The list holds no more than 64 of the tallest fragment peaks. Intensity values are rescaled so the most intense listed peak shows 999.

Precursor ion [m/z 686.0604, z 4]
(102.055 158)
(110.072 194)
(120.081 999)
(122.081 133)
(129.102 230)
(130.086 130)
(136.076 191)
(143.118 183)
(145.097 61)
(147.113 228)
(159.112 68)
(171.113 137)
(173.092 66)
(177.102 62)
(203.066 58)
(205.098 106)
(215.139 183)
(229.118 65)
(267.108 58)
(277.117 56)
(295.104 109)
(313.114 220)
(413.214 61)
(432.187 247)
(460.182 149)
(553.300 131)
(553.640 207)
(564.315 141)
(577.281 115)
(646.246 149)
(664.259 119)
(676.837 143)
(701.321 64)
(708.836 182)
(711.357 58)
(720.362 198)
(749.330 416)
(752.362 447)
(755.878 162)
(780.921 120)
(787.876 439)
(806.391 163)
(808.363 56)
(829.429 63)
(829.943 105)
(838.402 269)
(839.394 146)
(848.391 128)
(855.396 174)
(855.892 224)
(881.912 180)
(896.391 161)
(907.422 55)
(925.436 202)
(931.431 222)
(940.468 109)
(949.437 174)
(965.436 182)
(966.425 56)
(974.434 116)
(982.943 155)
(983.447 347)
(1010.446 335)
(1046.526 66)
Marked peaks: 147.113 is y1+, 413.214 is y3+, 940.468 is y7+, 708.836 is y11++, 752.362 is y12++, 787.876 is y13++, 838.402 is y14++, 881.912 is y15++, 925.436 is y16++, 982.943 is y17++, 664.259 is b7+, 129.102 is y1-H2O+, 130.086 is y1-NH3+, 720.362 is y12-CH4SO++, 755.878 is y13-CH4SO++, 974.434 is y17-NH3++, 313.114 is b4-H2O+, 460.182 is b5-H2O+, 646.246 is b7-H2O+, 102.055 is a1+, 143.118 is int. GL-CO, 145.097 is int. TA-CO, 171.113 is int. GL, 173.092 is int. TA, 177.102 is int. GF-CO, 203.066 is int. DS, 205.098 is int. GF, 229.118 is int. LD, 267.108 is int. HE, 277.117 is int. FE, 110.072 is H immonium, 120.081 is F immonium, 983.447 is y17++ isotope
Putative peptide: EGSGFEGLDSSTASSM(ox)ELEELRHEK
How sure: 0.90
Share of listed intensity explained: 58%; Cleavages seen: 11 of 24; Species: Homo sapiens; Measured neutral mass: 2740.212 Da

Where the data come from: Biological source: Homo sapiens. Experimental condition: method: Q Exactive, LC-MS/MS. The protease here was trypsin. Fragmentation was carried out by HCD.